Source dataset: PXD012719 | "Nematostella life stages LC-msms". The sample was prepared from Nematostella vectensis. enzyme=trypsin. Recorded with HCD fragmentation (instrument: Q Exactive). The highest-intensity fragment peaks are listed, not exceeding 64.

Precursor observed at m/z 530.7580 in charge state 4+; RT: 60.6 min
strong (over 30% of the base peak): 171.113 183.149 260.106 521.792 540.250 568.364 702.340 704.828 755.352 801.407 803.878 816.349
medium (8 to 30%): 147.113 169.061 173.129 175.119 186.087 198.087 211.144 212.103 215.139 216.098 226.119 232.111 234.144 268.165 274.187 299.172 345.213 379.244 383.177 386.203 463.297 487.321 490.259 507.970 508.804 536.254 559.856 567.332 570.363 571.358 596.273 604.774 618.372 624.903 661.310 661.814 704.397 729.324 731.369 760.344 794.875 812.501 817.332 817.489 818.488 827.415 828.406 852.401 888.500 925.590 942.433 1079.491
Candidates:
  LGQSQPTSLEHDMETYRK (confidence 99%)
Modifications: none
Molecular formula: C89H142N26O32S
Precursor mass error: +1.2 ppm
Matched intensity: 29%
Bond coverage: 12 of 17
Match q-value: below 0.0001
Protein match: transketolase (NEMVEDRAFT_v1g162417, A7RT86)
Position in protein: 188-205
Stretches of unproven order: L1-G2, M13-R17
Explained peaks: 147.113 = y1+; 171.113 = b2+; 299.172 = b3+; 386.203 = b4+; 536.254 = y13+++; 540.250 = y8++; 604.774 = y9++; 661.310 = y10++; 661.814 = y10++ 13C; 704.828 = y11++; 755.352 = y12++; 794.875 = y13-H2O++; 803.878 = y13++; 827.415 = y6+; 942.433 = y7+; 1079.491 = y8+